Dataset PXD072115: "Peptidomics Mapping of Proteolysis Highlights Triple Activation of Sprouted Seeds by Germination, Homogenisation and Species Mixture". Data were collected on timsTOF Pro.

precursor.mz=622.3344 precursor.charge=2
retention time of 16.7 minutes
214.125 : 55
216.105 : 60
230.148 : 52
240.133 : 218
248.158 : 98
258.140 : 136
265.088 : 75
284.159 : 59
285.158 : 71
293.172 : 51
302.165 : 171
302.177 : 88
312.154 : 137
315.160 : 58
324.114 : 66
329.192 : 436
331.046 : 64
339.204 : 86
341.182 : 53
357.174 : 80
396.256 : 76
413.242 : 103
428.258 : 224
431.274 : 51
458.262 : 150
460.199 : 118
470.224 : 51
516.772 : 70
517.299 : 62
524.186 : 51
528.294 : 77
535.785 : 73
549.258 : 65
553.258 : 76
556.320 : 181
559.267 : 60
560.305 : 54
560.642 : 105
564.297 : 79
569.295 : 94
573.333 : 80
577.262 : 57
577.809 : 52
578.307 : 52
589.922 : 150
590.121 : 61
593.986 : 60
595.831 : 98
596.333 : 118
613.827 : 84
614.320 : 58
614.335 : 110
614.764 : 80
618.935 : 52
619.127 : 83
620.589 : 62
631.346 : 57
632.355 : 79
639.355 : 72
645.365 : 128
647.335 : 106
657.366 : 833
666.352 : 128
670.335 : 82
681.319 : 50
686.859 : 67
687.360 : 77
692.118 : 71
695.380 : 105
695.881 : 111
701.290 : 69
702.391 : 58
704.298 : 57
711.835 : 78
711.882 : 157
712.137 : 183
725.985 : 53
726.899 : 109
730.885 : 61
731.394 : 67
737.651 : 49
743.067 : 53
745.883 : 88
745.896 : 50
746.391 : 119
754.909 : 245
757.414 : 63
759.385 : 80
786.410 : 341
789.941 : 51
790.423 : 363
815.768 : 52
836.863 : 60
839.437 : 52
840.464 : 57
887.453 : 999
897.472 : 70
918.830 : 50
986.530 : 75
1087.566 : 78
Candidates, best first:
1. GVTVTETQVPGR	confident, 99%
Modifications: none; Monoisotopic mass: 1242.6568 Da; Precursor mass error: -2.1 ppm; Share of listed intensity explained: 40%; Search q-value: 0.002; From protein: Late embryogenesis abundant protein D-34-like (LOC101515330, A0A1S2XYX3); Organism: Cicer arietinum; Observed mass: 1242.654 Da; Residues whose order the peaks leave open: G1-V2, P10-R12
Peak assignments: y3 329.19; y4 428.26; y5 556.32; y6 657.37; y7 786.41; y8 887.45; y9 986.53; y10 1087.57; b3 258.14; b5 458.26; y6-H2O 639.36; y10-NH3(2+) 535.79; b3-H2O 240.13; b4-H2O 339.20; b6-H2O 569.30; b7-H2O 670.34; b9-H2O 897.47; a3 230.15; precursor-NH3(2+) 613.83; TETQ internal 460.20